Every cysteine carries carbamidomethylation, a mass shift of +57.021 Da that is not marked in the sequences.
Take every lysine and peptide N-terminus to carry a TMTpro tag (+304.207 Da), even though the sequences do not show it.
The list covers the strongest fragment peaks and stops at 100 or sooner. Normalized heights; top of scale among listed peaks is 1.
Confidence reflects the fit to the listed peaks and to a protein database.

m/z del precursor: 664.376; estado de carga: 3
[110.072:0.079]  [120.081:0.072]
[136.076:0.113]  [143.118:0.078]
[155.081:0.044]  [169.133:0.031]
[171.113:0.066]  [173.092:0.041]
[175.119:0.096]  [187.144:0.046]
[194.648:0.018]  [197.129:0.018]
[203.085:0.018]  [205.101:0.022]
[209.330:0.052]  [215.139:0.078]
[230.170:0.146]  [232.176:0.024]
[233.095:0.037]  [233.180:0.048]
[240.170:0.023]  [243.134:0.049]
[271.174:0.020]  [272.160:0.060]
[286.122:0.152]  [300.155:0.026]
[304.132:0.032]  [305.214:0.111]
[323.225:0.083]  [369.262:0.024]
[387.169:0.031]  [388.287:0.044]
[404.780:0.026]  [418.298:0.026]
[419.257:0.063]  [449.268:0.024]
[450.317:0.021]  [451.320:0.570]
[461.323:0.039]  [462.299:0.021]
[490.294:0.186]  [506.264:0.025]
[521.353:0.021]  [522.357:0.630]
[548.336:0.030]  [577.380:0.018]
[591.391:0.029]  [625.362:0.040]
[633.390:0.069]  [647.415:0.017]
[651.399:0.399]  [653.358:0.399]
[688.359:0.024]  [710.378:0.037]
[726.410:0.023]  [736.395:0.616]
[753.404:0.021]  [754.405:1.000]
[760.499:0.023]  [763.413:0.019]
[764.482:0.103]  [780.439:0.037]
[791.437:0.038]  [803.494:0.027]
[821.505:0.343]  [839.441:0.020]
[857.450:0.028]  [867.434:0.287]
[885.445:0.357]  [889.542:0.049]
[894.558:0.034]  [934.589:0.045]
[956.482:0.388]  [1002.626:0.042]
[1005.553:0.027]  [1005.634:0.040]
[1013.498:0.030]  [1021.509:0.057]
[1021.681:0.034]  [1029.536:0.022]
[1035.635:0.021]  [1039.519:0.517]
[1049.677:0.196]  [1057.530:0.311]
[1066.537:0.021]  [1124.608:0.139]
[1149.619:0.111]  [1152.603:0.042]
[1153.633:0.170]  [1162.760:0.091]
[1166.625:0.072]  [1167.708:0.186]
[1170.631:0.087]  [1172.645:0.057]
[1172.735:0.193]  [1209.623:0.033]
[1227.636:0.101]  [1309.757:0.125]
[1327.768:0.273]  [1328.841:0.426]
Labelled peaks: 451.320 [y1], 522.357 [y2], 651.399 [y3], 764.482 [y4], 821.505 [y5], 934.589 [y6], 1035.635 [y7], 419.257 [b1], 490.294 [b2], 653.358 [b3], 754.405 [b4], 885.445 [b5], 956.482 [b6], 1057.530 [b7], 1227.636 [b9], 633.390 [y3-H2O], 803.494 [y5-H2O], 736.395 [b4-H2O], 867.434 [b5-H2O], 1039.519 [b7-H2O], 1152.603 [b8-H2O], 1209.623 [b9-H2O], 462.299 [a2], 625.362 [a3], 726.410 [a4], 857.450 [a5], 1029.536 [a7], 143.118 [int(LG-CO)], 155.081 [int(AT-H2O)], 171.113 [int(LG)], 173.092 [int(AT)], 187.144 [int(TL-CO)], 197.129 [int(TL-H2O)], 203.085 [int(MA)], 205.101 [int(TM-CO)], 215.139 [int(TL)], 233.095 [int(TM)], 243.134 [int(LE)], 272.160 [int(TLG)], 286.122 [int(TMA-H2O)], 300.155 [int(GLE)], 304.132 [int(TMA)], 136.076 [imm(Y)], 305.214 [intact tag]
Call: NAYTMATLGLEAK
Probability correct: 0.99
Mods: only the fixed ones
Molecular formula: C76[13C]14H149N17[15N]4O26S
Calculated monoisotopic mass: 1990.1054 Da
Bonds covered: 12 of 12
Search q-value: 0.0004
From protein: Plasmalemma vesicle-associated protein (PLVAP, A0A9F2R7M7)
Residues: 5-17
Species: Python bivittatus
Observed mass: 1990.106 Da

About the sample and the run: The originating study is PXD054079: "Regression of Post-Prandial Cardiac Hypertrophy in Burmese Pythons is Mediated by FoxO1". Species of origin: Python bivittatus. Sample conditions: material: heart ventricle tissue; mixed: pooled feeding timepoints (TMT multiplex). Proteins were proteolysed with trypsin. Instrument of acquisition: Q Exactive HF-X. Peaks come from MaxQuant's processed lists, in which most multiply charged fragments are given as 1+.